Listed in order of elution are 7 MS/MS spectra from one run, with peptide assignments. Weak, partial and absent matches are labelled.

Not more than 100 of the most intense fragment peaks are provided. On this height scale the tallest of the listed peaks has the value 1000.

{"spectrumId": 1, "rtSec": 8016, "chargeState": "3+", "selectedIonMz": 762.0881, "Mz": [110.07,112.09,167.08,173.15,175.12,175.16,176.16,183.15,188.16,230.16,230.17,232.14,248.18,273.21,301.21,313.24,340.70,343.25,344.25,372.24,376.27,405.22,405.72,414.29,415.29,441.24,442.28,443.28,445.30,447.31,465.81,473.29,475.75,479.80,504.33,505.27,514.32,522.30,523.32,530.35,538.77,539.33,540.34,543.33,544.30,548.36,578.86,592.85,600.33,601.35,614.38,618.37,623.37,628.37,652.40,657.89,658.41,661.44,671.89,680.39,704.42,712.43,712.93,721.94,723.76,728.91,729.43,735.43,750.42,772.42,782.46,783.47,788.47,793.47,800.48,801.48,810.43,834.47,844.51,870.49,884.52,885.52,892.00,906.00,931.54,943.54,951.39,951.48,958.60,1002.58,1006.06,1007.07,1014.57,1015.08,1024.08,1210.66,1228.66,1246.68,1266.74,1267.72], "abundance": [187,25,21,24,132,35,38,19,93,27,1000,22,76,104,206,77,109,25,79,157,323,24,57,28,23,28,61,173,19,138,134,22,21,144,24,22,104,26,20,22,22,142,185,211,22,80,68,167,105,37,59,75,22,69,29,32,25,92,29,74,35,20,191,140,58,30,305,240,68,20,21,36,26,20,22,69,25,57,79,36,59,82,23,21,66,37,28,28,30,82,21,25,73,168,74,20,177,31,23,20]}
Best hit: (tmt)-AAAASK(tmt)PEASGGS(ph)LTAK(tmt), almost certain
Bonds covered: 14 of 16
Marked peaks:
mz,ion
376.27,y1
447.31,y2
548.36,y3
661.44,y4
301.21,b1
372.24,b2
443.28,b3
514.32,b4
601.35,b5
958.60,b6
479.80,b6++
592.85,b8++
628.37,b9++
671.89,b10++
728.91,b12++
530.35,y3-H2O
810.43,y5-H2O
405.72,y5-H2O++
844.51,y7-H3PO4
931.54,y8-H3PO4
1002.58,y9-H3PO4
1228.66,y11-H3PO4
793.47,y12-H3PO4++
943.54,y16-H3PO4++
870.49,b15-H3PO4++
906.00,b16-H3PO4++
273.21,a1
344.25,a2
415.29,a3
729.43,precursor-H3PO4+++
230.17,intact tag

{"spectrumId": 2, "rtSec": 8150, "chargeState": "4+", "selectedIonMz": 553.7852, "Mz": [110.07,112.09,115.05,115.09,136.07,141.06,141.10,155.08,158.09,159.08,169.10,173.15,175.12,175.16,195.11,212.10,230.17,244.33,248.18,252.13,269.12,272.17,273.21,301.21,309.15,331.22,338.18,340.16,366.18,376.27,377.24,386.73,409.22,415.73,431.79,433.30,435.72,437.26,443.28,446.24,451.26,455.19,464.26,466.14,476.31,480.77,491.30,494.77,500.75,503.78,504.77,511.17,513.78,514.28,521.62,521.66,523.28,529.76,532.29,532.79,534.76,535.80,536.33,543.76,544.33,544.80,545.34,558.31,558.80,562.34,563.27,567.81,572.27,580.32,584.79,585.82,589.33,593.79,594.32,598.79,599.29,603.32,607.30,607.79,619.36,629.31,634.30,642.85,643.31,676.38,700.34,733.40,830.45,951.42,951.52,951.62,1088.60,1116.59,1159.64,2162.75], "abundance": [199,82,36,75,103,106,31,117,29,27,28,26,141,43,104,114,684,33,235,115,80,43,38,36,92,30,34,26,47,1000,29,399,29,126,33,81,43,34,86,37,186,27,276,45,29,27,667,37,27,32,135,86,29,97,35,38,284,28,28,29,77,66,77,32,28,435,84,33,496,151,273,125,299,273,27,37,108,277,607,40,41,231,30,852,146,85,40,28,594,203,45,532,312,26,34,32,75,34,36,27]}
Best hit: (tmt)-FVRGT(ph)ESGAAPPGGGADK(tmt), almost certain
Bonds covered: 14 of 17
Marked peaks:
mz,ion
376.27,y1
491.30,y2
562.34,y3
619.36,y4
676.38,y5
733.40,y6
830.45,y7
415.73,y7++
464.26,y8++
377.24,b1
476.31,b2
435.72,b5++
543.76,b7++
572.27,b8++
607.79,b9++
643.31,b10++
544.33,y3-H2O
386.73,b5-H3PO4++
451.26,b6-H3PO4++
494.77,b7-H3PO4++
534.76,b7-H2O++
523.28,b8-H3PO4++
563.27,b8-H2O++
1116.59,b9-H3PO4
558.80,b9-H3PO4++
598.79,b9-H2O++
594.32,b10-H3PO4++
634.30,b10-H2O++
642.85,b11-H3PO4++
115.05,internal GG
141.10,internal AP-CO
155.08,internal PG
169.10,internal AP
195.11,internal PP
212.10,internal PGG
252.13,internal PPG
269.12,internal PGGG
309.15,internal PPGG
340.16,internal PGGGA
366.18,internal PPGGG
455.19,internal PGGGAD
112.09,Imm-R-NH3
230.17,intact tag
599.29,b9-H2O++ 13C

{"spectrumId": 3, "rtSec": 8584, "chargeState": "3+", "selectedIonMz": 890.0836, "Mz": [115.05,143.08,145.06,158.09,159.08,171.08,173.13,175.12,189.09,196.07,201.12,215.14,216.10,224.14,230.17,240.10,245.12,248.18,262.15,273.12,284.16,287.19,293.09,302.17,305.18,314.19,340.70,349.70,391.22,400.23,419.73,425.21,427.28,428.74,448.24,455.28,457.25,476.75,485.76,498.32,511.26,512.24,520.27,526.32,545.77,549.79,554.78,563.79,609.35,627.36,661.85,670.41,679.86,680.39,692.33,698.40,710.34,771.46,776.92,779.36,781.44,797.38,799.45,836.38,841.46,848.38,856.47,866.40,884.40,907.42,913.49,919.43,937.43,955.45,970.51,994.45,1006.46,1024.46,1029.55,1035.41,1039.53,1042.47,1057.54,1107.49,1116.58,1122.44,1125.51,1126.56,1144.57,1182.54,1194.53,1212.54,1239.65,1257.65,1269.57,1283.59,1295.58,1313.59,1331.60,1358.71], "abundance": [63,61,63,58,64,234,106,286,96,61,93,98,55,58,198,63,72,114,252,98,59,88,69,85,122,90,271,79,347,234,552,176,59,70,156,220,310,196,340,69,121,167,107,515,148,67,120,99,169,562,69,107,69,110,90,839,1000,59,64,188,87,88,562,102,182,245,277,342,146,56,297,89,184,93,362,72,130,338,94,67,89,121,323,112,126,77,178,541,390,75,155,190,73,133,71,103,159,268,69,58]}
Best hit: (tmt)-GPAATATGGGSSITSTSASS(ph)PTSYSR, more likely than not or (tmt)-GPAATATGGGSSITSTSAS(ph)SPTSYSR, less likely or (tmt)-GPAATATGGGSSITSTS(ph)ASSPTSYSR, less likely
Marked peaks under the best match:
mz,ion
175.12,y1
262.15,y2
425.21,y3
512.24,y4
710.34,y6
1035.41,y9
1122.44,y10
287.19,b1
455.28,b3
526.32,b4
627.36,b5
698.40,b6
799.45,b7
856.47,b8
913.49,b9
970.51,b10
1057.54,b11
1144.57,b12
1257.65,b13
1358.71,b14
158.09,y1-NH3
245.12,y2-NH3
692.33,y6-H2O
779.36,y7-H3PO4
866.40,y8-H3PO4
937.43,y9-H3PO4
1024.46,y10-H3PO4
1125.51,y11-H3PO4
1212.54,y12-H3PO4
1313.59,y13-H3PO4
609.35,b5-H2O
680.39,b6-H2O
781.44,b7-H2O
1039.53,b11-H2O
1126.56,b12-H2O
1239.65,b13-H2O
427.28,a3
498.32,a4
670.41,a6
771.46,a7
1029.55,a11
1116.58,a12
884.40,precursor-NH3+++
115.05,internal GG
143.08,internal AA
145.06,internal GS
159.08,internal TG
171.08,internal TS-H2O
173.13,internal SI-CO
189.09,internal TS
201.12,internal SI
215.14,internal IT
216.10,internal TGG
273.12,internal TGGG
284.16,internal SIT-H2O
302.17,internal SIT
230.17,intact tag

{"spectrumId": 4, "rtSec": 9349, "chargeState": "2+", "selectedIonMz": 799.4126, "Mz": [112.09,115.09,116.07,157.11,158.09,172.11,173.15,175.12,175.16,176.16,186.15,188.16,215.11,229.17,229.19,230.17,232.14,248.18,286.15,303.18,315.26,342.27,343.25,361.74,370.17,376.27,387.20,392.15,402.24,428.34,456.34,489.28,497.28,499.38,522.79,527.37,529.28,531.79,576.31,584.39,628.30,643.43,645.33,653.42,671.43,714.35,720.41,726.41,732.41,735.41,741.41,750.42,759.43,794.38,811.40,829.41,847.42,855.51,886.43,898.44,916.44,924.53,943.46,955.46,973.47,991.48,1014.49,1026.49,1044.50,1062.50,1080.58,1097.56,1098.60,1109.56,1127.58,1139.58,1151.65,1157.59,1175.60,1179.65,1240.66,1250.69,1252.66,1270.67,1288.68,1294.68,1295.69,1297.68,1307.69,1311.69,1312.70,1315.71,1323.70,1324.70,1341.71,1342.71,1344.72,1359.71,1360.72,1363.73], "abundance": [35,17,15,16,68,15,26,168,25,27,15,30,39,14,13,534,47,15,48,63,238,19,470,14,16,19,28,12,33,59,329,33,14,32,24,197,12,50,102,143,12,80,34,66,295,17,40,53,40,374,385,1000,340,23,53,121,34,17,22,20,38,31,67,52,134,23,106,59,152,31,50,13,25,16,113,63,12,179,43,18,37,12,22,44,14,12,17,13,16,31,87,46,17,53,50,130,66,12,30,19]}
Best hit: (tmt)-LLAGSPSS(ph)SSVAGR, highly likely
Bonds covered: 12 of 13
Marked peaks:
mz,ion
175.12,y1
232.14,y2
303.18,y3
402.24,y4
489.28,y5
576.31,y6
343.25,b1
456.34,b2
527.37,b3
584.39,b4
671.43,b5
855.51,b7
157.11,y1-H2O
158.09,y1-NH3
215.11,y2-NH3
286.15,y3-NH3
645.33,y7-H3PO4
829.41,y9-H3PO4
916.44,y10-H3PO4
973.47,y11-H3PO4
1044.50,y12-H3PO4
1157.59,y13-H3PO4
653.42,b5-H2O
924.53,b8-H3PO4
1098.60,b10-H3PO4
315.26,a1
428.34,a2
499.38,a3
643.43,a5
750.42,precursor-H3PO4++
112.09,Imm-R-NH3
230.17,intact tag

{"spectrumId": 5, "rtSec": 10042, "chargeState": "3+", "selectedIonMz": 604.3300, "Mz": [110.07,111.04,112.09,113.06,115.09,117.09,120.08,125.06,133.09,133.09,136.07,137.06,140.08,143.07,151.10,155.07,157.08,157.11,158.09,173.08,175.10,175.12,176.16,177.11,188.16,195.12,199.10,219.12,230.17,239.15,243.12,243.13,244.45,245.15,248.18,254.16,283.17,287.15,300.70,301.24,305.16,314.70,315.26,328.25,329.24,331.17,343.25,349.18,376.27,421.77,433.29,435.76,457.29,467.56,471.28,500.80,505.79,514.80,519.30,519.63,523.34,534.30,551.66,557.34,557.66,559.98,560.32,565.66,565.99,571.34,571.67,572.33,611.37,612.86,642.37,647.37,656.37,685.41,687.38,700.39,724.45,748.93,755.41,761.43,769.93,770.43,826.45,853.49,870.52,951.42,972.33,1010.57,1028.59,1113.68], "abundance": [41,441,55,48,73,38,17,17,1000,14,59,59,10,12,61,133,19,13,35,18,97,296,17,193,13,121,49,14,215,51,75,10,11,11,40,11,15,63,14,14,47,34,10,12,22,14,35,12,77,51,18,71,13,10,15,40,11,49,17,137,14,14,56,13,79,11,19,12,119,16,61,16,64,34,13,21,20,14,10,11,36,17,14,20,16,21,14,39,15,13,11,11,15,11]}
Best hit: (tmt)-IRELEASLT(ph)SARR, highly likely or (tmt)-IRELEASLTS(ph)ARR, less likely
Bonds covered: 8 of 12
Marked peaks under the best match:
mz,ion
175.12,y1
245.15,y4++
343.25,b1
314.70,b3++
870.52,b5
435.76,b5++
471.28,b6++
1028.59,b7
514.80,b7++
571.34,b8++
157.11,y1-H2O
158.09,y1-NH3
572.33,y5-H3PO4
685.41,y6-H3PO4
611.37,b3-NH3
724.45,b4-NH3
853.49,b5-NH3
1010.57,b7-H2O
505.79,b7-H2O++
612.86,b9-H3PO4++
656.37,b10-H3PO4++
769.93,b12-H3PO4++
315.26,a1
571.67,precursor-H3PO4+++
112.09,Imm-R-NH3
230.17,intact tag
770.43,b12-H3PO4++ 13C

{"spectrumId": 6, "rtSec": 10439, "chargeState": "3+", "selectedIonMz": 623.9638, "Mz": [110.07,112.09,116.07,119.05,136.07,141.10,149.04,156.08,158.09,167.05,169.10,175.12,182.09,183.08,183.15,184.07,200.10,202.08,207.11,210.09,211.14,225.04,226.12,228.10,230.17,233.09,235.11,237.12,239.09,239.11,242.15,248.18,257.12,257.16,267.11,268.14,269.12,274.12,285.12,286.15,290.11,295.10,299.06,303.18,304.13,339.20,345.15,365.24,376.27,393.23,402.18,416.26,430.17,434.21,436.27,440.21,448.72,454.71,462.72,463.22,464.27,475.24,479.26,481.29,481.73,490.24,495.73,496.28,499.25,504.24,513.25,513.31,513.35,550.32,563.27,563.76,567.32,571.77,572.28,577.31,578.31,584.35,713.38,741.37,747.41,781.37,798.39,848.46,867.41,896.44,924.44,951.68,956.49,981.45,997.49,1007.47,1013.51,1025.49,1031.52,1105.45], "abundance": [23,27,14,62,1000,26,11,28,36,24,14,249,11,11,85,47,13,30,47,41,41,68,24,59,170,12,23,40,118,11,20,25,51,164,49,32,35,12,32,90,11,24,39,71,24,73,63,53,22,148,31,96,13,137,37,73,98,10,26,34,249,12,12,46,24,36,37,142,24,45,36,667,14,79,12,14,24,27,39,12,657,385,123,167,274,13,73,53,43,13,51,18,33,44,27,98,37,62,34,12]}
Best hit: (tmt)-YANYGS(ph)GTYAPLQR, almost certain
Bonds covered: 12 of 13
Marked peaks:
mz,ion
175.12,y1
303.18,y2
416.26,y3
513.31,y4
257.16,y4++
584.35,y5
747.41,y6
848.46,y7
393.23,b1
464.27,b2
578.31,b3
741.37,b4
798.39,b5
158.09,y1-NH3
286.15,y2-NH3
496.28,y4-NH3
567.32,y5-NH3
1031.52,y10-H3PO4
781.37,b5-NH3
867.41,b6-H3PO4
924.44,b7-H3PO4
1025.49,b8-H3PO4
1105.45,b8-H2O
365.24,a1
436.27,a2
550.32,a3
713.38,a4
141.10,internal AP-CO
169.10,internal AP
183.15,internal PL-CO
207.11,internal YA-CO
211.14,internal PL
235.11,internal YA
242.15,internal LQ
339.20,internal PLQ
112.09,Imm-R-NH3
136.07,Imm-Y
230.17,intact tag

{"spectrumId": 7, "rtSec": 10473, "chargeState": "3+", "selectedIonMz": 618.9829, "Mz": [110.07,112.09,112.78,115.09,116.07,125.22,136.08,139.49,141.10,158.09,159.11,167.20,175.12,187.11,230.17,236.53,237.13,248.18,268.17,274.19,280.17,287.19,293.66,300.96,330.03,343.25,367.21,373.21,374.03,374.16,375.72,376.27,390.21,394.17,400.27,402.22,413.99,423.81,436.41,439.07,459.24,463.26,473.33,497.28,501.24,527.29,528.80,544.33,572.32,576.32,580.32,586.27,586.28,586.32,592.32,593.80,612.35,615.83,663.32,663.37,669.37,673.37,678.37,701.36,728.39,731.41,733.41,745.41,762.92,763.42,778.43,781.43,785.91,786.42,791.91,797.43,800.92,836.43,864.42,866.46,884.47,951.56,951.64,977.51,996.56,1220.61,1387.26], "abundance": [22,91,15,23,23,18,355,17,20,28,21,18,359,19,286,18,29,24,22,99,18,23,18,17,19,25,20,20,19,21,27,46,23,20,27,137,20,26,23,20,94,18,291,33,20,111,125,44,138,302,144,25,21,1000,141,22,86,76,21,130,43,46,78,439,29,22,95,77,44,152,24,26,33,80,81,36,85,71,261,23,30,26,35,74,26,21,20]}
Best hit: (tmt)-GDGLEYIPRPSS(ph)VR, about even or (tmt)-GDGLEYIPRPS(ph)SVR, about even
Marked peaks under the best match:
mz,ion
175.12,y1
274.19,y2
287.19,b1
402.22,b2
459.24,b3
572.32,b4
701.36,b5
864.42,b6
977.51,b7
615.83,b9++
158.09,y1-NH3
527.29,y5-H3PO4
528.80,y9-H3PO4++
678.37,y12-H3PO4++
791.91,b13-H3PO4++
544.33,a4
673.37,a5
836.43,a6
586.32,precursor-H3PO4+++
112.09,Imm-R-NH3
136.08,Imm-Y
230.17,intact tag

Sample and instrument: Source species: Chlamydomonas reinhardtii. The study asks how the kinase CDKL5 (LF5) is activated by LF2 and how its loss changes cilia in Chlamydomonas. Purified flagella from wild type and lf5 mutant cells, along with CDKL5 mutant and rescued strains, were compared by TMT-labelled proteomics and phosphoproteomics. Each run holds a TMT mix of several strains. Sample details: method: TMT 6-plex, Q Exactive Plus. enzyme=trypsin. Fragmentation: HCD.